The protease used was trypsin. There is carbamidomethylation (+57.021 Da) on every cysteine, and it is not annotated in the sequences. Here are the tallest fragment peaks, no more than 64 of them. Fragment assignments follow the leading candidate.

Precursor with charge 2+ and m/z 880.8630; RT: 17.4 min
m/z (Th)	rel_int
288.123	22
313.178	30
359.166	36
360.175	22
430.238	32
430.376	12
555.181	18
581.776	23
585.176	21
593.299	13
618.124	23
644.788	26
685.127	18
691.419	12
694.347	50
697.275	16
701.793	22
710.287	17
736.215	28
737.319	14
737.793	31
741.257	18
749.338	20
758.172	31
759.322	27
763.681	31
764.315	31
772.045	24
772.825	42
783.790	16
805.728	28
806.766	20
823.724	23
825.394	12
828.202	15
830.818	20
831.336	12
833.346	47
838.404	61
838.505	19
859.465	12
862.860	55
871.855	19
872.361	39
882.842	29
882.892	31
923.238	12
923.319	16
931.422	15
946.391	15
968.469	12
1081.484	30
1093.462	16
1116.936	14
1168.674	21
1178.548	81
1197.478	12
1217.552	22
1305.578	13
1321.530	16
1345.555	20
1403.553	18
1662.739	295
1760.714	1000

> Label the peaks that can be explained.
y4 (430.238), y5 +Y (593.299), y6 +T (694.347), y8 +GS (838.404), y10 +DQ (1081.484), y11 +P (1178.548), y12 +S[+79.9663] (1345.555), y13^2+ +G (701.793), y15^2+ +AA (772.825), b3 +SEA (288.123), b9 (923.319), y15-NH3^2+ (764.315), b8-H3PO4 (697.275), p-H2O^2+ (871.855), p-NH3^2+ (872.361), p (1760.714)

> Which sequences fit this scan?
SEAAGS[+79.9663]PDQGSTYSPAR (prob. 0.99)

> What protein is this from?
Chloride channel CLIC-like protein 1 (CLCC1, Q96S66), residues 519 to 535.